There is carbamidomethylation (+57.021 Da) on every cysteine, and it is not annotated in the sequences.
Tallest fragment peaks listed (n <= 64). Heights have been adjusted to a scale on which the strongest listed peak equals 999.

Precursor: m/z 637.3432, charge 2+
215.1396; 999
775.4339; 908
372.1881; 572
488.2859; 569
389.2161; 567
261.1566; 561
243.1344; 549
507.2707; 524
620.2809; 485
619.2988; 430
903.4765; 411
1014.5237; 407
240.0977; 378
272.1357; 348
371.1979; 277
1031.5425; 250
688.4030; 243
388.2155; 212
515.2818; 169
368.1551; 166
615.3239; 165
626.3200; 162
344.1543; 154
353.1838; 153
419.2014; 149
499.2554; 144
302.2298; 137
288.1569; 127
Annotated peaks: 261.1566 = y2 | 389.2161 = y3 | 488.2859 = y4 | 688.4030 = y5 | 775.4339 = y6 | 388.2155 = y6++ | 903.4765 = y7 | 1031.5425 = y8 | 243.1344 = b2 | 371.1979 = b3 | 499.2554 = b4 | 507.2707 = b8++ | 372.1881 = y3-NH3 | 1014.5237 = y8-NH3 | 353.1838 = b3-H2O | 215.1396 = a2 | 288.1569 = internal-SK[Lactyl] | 515.2818 = internal-QSK[Lactyl]V
Top hit: LEQQSK[Lactyl]VQNK 0.90
PTMs: lactylation on K6; Theoretical neutral mass: 1272.6674 Da; Precursor mass error: +3.5 ppm; Matched intensity: 75%; Protein: U3 small nucleolar ribonucleoprotein protein MPP10 (MPHOSPH10, O00566); Location: 180-189; Protein's organism: Homo sapiens; Neutral mass: 1272.672 Da; Residues the ladder does not order: L1-E2, N9-K10

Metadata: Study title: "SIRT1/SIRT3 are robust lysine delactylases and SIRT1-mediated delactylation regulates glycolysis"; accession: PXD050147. Taxonomy: Homo sapiens. The sample: strain: HepG2; material: cells; health: hepatoblastoma; genotype: wild type; extract: lysine lactylation peptide enrichment (pan anti-Kla). For digestion, trypsin was used. The instrument in this experiment was Q Exactive HF; ions were fragmented by HCD.